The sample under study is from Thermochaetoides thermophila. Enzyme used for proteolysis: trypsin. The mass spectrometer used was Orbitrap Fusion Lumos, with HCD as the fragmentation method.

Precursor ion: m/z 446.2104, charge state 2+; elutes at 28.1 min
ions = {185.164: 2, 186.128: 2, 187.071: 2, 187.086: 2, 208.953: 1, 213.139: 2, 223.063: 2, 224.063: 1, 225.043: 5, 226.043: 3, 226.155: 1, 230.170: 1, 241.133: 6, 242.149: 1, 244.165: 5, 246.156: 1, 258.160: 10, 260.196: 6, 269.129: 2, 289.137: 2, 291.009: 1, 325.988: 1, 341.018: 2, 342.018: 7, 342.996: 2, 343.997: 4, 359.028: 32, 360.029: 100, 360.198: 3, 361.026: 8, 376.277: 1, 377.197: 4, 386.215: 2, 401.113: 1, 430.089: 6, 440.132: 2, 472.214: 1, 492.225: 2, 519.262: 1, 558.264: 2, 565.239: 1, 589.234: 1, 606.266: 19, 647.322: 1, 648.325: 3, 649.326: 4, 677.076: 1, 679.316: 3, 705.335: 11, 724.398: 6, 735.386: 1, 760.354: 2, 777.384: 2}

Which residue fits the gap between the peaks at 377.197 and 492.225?
The gap equals 115.028 and corresponds to aspartate (D), which has a residue mass of 115.027.

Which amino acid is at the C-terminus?
Arginine, R.

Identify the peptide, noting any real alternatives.
1. WVNDMAR 99%

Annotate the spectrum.
y2 (246.156), y3 (377.197), y4 (492.225), y5 (606.266), y6 (705.335), y5-NH3 (589.234), a2 (258.160)

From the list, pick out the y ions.
y2, y3, y4, y5 and y6.

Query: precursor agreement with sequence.
Calculated m/z: 446.2107; error: -0.7 ppm.

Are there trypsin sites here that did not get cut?
No.